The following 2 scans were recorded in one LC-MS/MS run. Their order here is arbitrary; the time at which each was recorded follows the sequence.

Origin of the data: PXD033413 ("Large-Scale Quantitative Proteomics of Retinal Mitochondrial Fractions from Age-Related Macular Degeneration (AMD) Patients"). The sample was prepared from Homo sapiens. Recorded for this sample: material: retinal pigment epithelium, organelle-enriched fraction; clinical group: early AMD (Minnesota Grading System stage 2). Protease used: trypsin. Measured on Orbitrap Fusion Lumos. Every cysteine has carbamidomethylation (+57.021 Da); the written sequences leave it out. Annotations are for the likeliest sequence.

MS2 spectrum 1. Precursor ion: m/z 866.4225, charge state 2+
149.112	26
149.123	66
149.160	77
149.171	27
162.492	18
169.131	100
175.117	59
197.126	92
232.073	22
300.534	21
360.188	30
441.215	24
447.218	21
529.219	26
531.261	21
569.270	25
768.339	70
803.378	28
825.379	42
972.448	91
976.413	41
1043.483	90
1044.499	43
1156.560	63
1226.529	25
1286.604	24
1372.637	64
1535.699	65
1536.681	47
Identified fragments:
  175.117 y1
  441.215 y3
  569.270 y4
  825.379 y6
  972.448 y7
  1043.483 y8
  1156.560 y9
  1372.637 y11
  1535.699 y12
  197.126 b2
  360.188 b3
  447.218 b4
  169.131 a2
Proposed sequence: PVYSELAFQQQHER (99%)
tR = 46.7 min

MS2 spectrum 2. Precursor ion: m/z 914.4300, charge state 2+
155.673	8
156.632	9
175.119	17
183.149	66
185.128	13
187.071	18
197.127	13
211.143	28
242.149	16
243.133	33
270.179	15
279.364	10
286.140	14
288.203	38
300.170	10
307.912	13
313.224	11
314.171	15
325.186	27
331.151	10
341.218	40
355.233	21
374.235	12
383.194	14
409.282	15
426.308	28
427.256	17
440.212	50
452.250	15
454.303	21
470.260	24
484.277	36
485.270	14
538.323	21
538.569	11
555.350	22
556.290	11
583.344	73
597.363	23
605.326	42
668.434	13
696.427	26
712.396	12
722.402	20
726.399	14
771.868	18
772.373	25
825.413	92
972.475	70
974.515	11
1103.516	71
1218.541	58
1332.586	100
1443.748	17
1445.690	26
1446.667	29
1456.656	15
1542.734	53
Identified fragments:
  175.119 y1
  288.203 y2
  605.326 y5
  825.413 y7
  972.475 y8
  1103.516 y9
  1218.541 y10
  1332.586 y11
  1445.690 y12
  1542.734 y13
  771.868 y13++
  187.071 b2
  286.140 b3
  383.194 b4
  183.149 internal PL-CO
  197.127 internal VP
  211.143 internal PL
  243.133 internal EL
  325.186 internal PLN
  440.212 internal PLND
  772.373 y13++ iso1
Proposed sequence: ADVPLNDMFGYSTELR (99%)
tR = 116.6 min